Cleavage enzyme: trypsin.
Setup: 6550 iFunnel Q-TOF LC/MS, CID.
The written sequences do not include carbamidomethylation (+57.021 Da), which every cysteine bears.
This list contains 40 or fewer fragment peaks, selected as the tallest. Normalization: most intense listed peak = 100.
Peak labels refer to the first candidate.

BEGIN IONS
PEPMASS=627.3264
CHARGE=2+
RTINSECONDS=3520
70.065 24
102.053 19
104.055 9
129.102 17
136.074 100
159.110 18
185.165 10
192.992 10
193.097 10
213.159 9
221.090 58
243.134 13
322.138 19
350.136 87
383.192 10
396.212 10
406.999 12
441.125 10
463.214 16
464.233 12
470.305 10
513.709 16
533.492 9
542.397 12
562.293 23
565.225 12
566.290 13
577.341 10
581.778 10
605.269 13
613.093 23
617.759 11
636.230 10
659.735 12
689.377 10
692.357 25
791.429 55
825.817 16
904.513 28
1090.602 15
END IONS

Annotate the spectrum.
577.341 → y5
692.357 → y6
791.429 → y7
904.513 → y8
1090.602 → y10
221.090 → b2
350.136 → b3
463.214 → b4
562.293 → b5
129.102 → y1-H2O
193.097 → a2
322.138 → a3
185.165 → internal IV-CO
213.159 → internal IV
243.134 → internal EI
102.053 → imm E
104.055 → imm M
136.074 → imm Y

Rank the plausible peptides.
YGEIVDSVIMK, probability 0.99

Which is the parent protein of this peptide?
Heterogeneous nuclear ribonucleoprotein 27C (L484_014869, W9S209, Morus notabilis), residues 42 to 52.

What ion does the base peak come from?
The annotation at m/z 136.074 is imm Y, which stands for the immonium ion of tyrosine.

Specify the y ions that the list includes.
y5, y6, y7, y8 and y10.